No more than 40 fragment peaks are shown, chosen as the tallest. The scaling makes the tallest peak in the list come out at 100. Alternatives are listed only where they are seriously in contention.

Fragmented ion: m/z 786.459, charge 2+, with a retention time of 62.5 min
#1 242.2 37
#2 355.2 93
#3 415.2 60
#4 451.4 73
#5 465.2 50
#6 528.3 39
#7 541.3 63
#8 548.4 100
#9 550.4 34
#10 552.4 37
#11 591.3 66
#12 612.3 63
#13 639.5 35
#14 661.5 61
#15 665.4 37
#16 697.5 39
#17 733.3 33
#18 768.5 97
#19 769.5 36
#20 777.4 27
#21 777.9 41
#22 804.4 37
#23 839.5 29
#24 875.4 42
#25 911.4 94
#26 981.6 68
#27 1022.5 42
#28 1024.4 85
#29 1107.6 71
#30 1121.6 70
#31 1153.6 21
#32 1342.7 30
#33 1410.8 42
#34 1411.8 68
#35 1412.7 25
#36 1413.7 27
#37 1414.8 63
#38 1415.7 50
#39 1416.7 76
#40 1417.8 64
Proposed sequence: [TMTpro]-NGDAAAAFVK[TMTpro] - 90%
Explained intensity: 34% | Observed mass: 1570.903 Da
Matched peaks:
  451.4 y_1
  550.4 y_2
  591.3 b_3
  697.5 y_3
  733.3 b_5
  768.5 y_4
  769.5 y_4 iso1
  777.4 precursor-H2O^2
  804.4 b_6
  839.5 y_5
  875.4 b_7
  981.6 y_7
  1022.5 b_8
  1121.6 b_9
  1153.6 y_9

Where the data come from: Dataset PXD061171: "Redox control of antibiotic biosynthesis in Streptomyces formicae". The sample was sourced from Streptomyces formicae. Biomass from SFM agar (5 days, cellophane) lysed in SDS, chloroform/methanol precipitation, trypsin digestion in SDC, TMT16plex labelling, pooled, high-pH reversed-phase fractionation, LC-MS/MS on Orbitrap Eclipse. Sample conditions: material: whole-cell biomass; medium: SFM agar; time: 5 days growth. enzyme=trypsin. The spectra come from Orbitrap Eclipse, and fragmentation was by CID. MS2 resolution: low (0.5 m/z tolerance).